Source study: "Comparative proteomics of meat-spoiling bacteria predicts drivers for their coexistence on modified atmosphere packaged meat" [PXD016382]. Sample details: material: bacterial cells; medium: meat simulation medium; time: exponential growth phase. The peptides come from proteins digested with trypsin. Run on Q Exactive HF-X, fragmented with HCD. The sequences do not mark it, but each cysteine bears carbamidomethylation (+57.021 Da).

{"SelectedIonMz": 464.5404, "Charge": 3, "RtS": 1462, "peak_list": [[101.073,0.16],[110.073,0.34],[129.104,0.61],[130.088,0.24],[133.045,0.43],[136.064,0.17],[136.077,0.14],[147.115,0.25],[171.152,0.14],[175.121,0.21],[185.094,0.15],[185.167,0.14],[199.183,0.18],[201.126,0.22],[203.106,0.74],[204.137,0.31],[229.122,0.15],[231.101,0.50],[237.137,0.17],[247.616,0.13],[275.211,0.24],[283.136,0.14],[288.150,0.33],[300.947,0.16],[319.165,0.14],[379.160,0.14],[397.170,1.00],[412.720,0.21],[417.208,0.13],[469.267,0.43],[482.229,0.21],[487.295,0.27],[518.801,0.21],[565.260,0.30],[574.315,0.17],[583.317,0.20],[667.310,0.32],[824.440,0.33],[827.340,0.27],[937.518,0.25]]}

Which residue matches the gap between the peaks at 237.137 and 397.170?
gap=160.033; residue=cysteine (C) with carbamidomethylation; residue mass=160.031

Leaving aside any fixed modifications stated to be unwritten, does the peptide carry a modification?
Modifications to report: none.

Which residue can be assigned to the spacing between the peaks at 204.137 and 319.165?
Peak-to-peak difference 115.028; matches aspartate (D), residue mass 115.027.

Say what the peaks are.
imm. Q at 101.073 | imm. H at 110.073 | y1-H2O at 129.104 | y1-NH3 at 130.088 | imm. C(cam) at 133.045 | imm. Y at 136.077 | y1 at 147.115 | y2 at 204.137 | b2 at 237.137 | b4++ at 247.616 | b5++ at 283.136 | y3 at 319.165 | b3-H2O at 379.160 | b3 at 397.170 | y4 at 482.229 | b5 at 565.260 | y6 at 667.310 | y7 at 827.340

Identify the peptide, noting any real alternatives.
HVCPACGQYDGK (99%)